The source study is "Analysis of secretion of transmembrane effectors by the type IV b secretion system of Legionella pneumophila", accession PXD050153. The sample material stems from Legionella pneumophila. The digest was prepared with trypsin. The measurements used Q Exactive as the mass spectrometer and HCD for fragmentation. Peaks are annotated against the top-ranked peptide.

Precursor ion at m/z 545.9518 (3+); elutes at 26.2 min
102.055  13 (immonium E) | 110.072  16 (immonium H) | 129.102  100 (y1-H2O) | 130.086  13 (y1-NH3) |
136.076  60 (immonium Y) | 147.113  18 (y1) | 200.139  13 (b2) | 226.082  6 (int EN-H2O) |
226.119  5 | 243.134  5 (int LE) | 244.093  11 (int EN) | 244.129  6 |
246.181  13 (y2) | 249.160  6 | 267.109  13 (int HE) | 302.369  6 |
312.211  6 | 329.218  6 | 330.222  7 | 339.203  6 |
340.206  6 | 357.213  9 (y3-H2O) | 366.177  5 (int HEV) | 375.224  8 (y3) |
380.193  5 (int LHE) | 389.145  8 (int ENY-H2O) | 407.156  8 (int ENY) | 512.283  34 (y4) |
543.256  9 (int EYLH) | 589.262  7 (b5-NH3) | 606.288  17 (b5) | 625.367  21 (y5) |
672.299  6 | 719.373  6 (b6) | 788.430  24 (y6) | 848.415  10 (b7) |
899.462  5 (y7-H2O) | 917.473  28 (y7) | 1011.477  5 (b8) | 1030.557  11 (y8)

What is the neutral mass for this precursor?
1634.834 Da = 3 × (m/z − 1.00728).

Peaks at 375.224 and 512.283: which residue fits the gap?
Difference 137.059, in line with histidine (H) (residue mass 137.059).

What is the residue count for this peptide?
Peptide length = 13 residues.

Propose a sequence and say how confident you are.
AKENYLEYLHEVK
P(correct): 0.99
Competing matches: n/a

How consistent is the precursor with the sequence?
We calculate m/z 545.9508, so the error is +1.9 ppm.

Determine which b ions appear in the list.
b2, b5, b6, b7 and b8.